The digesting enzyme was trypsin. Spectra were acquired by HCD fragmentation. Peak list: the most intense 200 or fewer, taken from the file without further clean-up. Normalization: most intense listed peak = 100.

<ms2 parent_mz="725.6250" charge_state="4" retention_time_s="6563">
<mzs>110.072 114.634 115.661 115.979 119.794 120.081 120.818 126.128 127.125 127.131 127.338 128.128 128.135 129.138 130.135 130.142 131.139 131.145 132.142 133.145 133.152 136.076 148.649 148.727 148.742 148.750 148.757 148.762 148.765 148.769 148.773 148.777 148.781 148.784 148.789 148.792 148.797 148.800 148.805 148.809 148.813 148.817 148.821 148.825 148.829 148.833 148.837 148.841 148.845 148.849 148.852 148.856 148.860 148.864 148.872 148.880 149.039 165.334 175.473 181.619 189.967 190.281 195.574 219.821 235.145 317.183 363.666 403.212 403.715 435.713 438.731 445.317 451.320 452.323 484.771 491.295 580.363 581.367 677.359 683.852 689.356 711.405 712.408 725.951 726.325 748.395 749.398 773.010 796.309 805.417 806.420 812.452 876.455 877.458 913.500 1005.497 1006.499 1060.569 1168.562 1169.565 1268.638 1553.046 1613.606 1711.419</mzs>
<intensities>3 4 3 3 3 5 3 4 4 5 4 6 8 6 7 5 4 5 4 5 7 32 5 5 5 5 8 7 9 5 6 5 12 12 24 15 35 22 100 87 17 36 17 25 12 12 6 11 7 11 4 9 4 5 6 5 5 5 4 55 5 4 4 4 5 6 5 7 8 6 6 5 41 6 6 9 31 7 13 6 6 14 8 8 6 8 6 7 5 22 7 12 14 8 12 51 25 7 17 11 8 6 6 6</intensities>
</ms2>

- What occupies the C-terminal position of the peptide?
  The residue is lysine (K).

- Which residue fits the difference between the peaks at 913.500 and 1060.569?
  The gap equals 147.069 and corresponds to phenylalanine (F), which has a residue mass of 147.068.

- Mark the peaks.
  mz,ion
451.32,y1
580.36,y2
711.41,y3
812.45,y4
913.50,y5
1060.57,y6
491.30,b1
677.36,b3
748.40,b4
805.42,b5
876.46,b6
1005.50,b7
1168.56,b8
120.08,immonium F
136.08,immonium Y
126.13,tag reporter
127.13,tag reporter
127.13,tag reporter
128.13,tag reporter
128.14,tag reporter
129.14,tag reporter
130.14,tag reporter
130.14,tag reporter
131.14,tag reporter
131.15,tag reporter
132.14,tag reporter
133.15,tag reporter
133.15,tag reporter
452.32,y1 M+1
581.37,y2 M+1
712.41,y3 M+1
749.40,b4 M+1
806.42,b5 M+1
877.46,b6 M+1
1006.50,b7 M+1
1169.57,b8 M+1

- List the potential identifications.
  [+304.2071]-WGEAGAEYVVESTGVFTTMEK[+304.2071] [99%]

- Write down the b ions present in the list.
  b1, b3, b4, b5, b6, b7 and b8.

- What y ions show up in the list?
  y1, y2, y3, y4, y5 and y6.

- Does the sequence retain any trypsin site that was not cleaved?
  No missed sites.